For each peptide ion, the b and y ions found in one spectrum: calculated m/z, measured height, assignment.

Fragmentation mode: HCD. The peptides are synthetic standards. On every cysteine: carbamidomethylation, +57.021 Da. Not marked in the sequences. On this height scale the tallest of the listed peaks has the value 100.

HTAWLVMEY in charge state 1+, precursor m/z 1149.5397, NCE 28
BEGIN PEAKS
{239.1139, 25} [b2]
{310.1510, 20} [b3]
{311.1237, 3} [y2]
{442.1642, 4} [y3]
{496.2303, 44} [b4]
{609.3143, 74} [b5]
{708.3828, 100} [b6]
{839.4233, 48} [b7]
{840.3961, 6} [y6]
{968.4658, 66} [b8]
END PEAKS

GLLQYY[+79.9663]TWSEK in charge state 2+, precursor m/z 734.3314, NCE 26
BEGIN PEAKS
{147.1128, 10} [y1]
{171.1128, 19} [b2]
{276.1554, 2} [y2]
{284.1969, 29} [b3]
{363.1874, 11} [y3]
{412.2554, 6} [b4]
{549.2667, 8} [y4]
{575.3188, 3} [b5]
{592.7366, 27} [y8(2+)]
{649.2787, 39} [y9(2+)]
{650.3144, 12} [y5]
{705.8207, 15} [y10(2+)]
{893.3441, 49} [y6]
{1056.4073, 100} [y7]
{1184.4659, 13} [y8]
{1297.5500, 8} [y9]
END PEAKS

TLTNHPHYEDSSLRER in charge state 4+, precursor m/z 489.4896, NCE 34
BEGIN PEAKS
{175.1190, 58} [y1]
{215.1390, 10} [b2]
{304.1616, 3} [y2]
{330.6930, 2} [y5(2+)]
{374.2090, 46} [y6(2+)]
{431.2057, 10} [y10(3+)]
{431.7225, 8} [y7(2+)]
{463.5566, 13} [y11(3+)]
{496.2438, 7} [y8(2+)]
{509.2429, 4} [y12(3+)]
{547.2567, 2} [b9(2+)]
{577.7755, 31} [y9(2+)]
{580.9398, 6} [y14(3+)]
{646.3049, 32} [y10(2+)]
{694.8313, 100} [y11(2+)]
{747.4108, 13} [y6]
{763.3608, 3} [y12(2+)]
{862.4377, 4} [y7]
{991.4803, 4} [y8]
{1154.5437, 6} [y9]
END PEAKS

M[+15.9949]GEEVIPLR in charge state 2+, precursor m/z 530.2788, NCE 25
BEGIN PEAKS
{175.1190, 5} [y1]
{205.0641, 28} [b2]
{288.2030, 2} [y2]
{334.1067, 31} [b3]
{385.2558, 100} [y3]
{463.1493, 19} [b4]
{498.3398, 48} [y4]
{562.2177, 24} [b5]
{597.4083, 30} [y5]
{675.3018, 17} [b6]
{726.4509, 47} [y6]
{855.4935, 12} [y7]
{912.5149, 11} [y8]
END PEAKS